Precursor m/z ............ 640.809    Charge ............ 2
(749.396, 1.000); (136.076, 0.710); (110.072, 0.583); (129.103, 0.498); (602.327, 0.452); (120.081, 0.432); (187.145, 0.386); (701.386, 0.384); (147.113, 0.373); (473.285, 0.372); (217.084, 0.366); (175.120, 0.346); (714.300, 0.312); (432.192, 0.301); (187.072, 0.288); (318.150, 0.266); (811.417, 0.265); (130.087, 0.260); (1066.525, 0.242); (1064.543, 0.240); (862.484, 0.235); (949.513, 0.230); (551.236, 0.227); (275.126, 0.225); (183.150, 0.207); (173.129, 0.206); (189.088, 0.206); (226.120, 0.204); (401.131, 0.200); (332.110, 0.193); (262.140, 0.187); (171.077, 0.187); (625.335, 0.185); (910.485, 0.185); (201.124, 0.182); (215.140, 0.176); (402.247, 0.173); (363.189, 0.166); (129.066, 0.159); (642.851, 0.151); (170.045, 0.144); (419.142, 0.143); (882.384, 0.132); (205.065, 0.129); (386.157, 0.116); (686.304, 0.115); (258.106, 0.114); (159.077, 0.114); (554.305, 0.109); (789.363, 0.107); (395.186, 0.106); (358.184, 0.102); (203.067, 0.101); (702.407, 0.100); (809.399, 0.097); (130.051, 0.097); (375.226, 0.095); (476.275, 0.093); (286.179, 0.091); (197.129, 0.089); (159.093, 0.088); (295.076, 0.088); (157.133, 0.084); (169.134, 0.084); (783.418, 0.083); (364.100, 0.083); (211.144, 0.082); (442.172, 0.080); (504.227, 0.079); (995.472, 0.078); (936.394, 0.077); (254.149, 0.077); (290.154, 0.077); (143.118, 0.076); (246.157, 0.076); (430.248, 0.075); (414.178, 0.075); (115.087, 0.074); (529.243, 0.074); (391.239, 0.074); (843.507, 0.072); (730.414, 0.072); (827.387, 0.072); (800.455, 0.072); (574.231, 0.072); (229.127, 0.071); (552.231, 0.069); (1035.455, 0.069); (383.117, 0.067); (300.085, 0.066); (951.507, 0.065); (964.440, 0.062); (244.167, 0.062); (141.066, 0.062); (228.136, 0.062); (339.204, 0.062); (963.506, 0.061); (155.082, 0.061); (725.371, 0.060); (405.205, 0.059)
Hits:
  TDDSLFEAGVAR [99%]
Mods: none
Monoisotopic mass: 1279.6044 Da
Explained intensity: 29%
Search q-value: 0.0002
Measured neutral mass: 1279.603 Da
Residues whose order the peaks leave open: T1-D2
Fragment ions: 120.081 is imm. F | 175.120 is y1 | 189.088 is a2 | 217.084 is b2 | 228.136 is AGV internal | 229.127 is y2-NH3 | 246.157 is y2 | 332.110 is b3 | 401.131 is b4-H2O | 402.247 is y4 | 419.142 is b4 | 473.285 is y5 | 602.327 is y6 | 749.396 is y7 | 862.484 is y8 | 936.394 is b9 | 949.513 is y9 | 1064.543 is y10

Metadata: Cleaved with trypsin. Fragment ions were generated by HCD.